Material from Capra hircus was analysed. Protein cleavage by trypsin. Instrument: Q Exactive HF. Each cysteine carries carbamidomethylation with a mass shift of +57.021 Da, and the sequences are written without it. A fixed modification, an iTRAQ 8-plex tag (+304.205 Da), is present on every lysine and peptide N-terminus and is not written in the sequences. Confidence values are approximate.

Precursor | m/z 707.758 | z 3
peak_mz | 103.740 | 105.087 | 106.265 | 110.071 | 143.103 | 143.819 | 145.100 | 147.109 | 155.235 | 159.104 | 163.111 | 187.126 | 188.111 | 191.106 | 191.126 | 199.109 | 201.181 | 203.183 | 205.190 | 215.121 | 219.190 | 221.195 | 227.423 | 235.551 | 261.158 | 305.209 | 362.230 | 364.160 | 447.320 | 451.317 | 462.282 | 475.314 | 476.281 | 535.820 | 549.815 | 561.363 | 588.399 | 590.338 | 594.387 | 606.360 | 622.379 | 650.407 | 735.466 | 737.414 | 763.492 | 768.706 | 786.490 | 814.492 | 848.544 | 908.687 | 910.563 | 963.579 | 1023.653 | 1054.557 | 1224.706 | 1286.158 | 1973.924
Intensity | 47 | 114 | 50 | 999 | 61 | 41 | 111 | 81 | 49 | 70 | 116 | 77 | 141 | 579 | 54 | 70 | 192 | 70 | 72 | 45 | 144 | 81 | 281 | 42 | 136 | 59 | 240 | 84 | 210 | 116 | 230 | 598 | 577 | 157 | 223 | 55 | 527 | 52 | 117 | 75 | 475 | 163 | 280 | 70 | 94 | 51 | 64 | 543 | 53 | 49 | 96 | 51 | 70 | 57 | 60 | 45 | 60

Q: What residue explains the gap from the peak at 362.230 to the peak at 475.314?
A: Between the peaks lies a gap of 113.084, matching leucine or isoleucine (L/I), for which the residue mass is 113.084.

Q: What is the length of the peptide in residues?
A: Length: 13 residues.

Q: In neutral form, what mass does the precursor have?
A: Take the m/z, subtract 1.00728, multiply what remains by 3, and you get 2120.252 Da.

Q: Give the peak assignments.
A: 451.317 y(1) +K, 650.407 y(3) +AQ, 763.492 y(4) +L, 910.563 y(5) +F, 1023.653 y(6) +L, 362.230 b(1) +G, 475.314 b(2) +L, 588.399 b(3) +L, 814.492 b(5) +PE, 476.281 b(6)²⁺ +H, 549.815 b(7)²⁺ +F, 606.360 b(8)²⁺ +L, 561.363 y(2)-H2O, 447.320 a(2), 261.158 int FL, 364.160 int PEH, 110.071 immonium H, 305.209 intact tag

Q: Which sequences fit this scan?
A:
1. GLLPEHFLFLAQK [99%]

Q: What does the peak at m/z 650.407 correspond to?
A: The peak at m/z 650.407 is y(3): the last 3 residues (AQK), charge 1+.

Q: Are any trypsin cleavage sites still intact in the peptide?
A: None present.

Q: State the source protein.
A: Signal transducer and activator of transcription (STAT6, A0A8C2Y3F5), residues 468 to 480.

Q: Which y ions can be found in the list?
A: y1, y3, y4, y5 and y6.